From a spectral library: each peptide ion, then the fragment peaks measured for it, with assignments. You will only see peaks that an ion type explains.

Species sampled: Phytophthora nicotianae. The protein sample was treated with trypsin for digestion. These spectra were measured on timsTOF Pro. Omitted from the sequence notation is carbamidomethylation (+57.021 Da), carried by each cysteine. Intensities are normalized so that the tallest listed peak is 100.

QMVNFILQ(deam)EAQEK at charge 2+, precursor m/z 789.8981
> [232.114,2] a_2
> [260.110,4] b_2
> [359.175,7] b_3
> [361.188,2] internal VNF
> [404.216,2] y_3
> [456.192,8] b_4-NH3
> [473.221,3] b_4
> [475.244,5] y_4
> [603.259,24] b_5-NH3
> [604.299,11] y_5
> [620.292,9] b_5
> [660.344,2] y_11^2+
> [715.333,5] y_6-H2O
> [716.343,21] b_6-NH3
> [733.341,38] y_6
> [828.402,3] y_7-H2O
> [829.425,7] b_7-NH3
> [846.425,66] y_7
> [942.499,4] y_8-NH3
> [959.506,35] y_8
> [975.509,2] b_8
> [1089.538,3] y_9-NH3
> [1106.578,18] y_9
> [1220.623,27] y_10
> [1319.691,16] y_11
> [1432.706,2] b_12
> [1578.785,100] prec
How sure: very high

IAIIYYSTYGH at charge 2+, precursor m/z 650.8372
> [298.218,12] b_3
> [376.161,5] y_3
> [411.300,3] b_4
> [436.689,2] y_7-H2O^2+
> [440.220,2] internal IYY
> [459.208,2] y_4-H2O
> [461.278,6] internal AIIY
> [477.214,8] y_4
> [553.305,3] internal IIYY
> [564.245,30] y_5
> [574.367,2] b_5
> [709.304,4] y_6-H2O
> [727.311,52] y_6
> [737.424,2] b_6
> [872.360,5] y_7-H2O
> [890.373,100] y_7
> [1003.461,55] y_8
> [1116.544,30] y_9
> [1169.561,1] y_10-H2O
> [1187.575,13] y_10
How sure: very high

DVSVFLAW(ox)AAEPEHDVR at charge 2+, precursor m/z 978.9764
> [383.197,3] b_4-H2O
> [526.282,1] y_4
> [548.274,6] b_5
> [661.356,3] b_6
> [705.353,2] y_12^2+
> [732.395,5] b_7
> [752.371,10] y_6
> [871.934,2] y_15^2+
> [881.411,2] y_7
> [916.462,1] b_8-H2O
> [952.455,7] y_8
> [1023.489,5] y_9
> [1207.555,6] y_10-H2O
> [1225.566,7] y_10
> [1296.599,2] y_11
> [1409.706,1] y_12
> [1556.755,5] y_13
> [1956.951,100] prec
How sure: high

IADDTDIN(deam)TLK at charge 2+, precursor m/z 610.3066
> [300.155,4] b_3
> [361.242,2] y_3
> [415.184,4] b_4
> [476.273,2] y_4
> [498.222,2] b_5-H2O
> [516.223,2] b_5
> [553.761,2] y_10^2+
> [589.366,9] y_5
> [631.260,3] b_6
> [704.390,14] y_6
> [726.334,2] b_7-H2O
> [744.334,2] b_7
> [805.428,28] y_7
> [859.374,3] b_8
> [902.452,1] y_8-H2O
> [920.465,18] y_8
> [1017.482,6] y_9-H2O
> [1018.471,2] y_9-NH3
> [1035.482,100] y_9
> [1088.504,6] y_10-H2O
> [1106.519,66] y_10
How sure: very high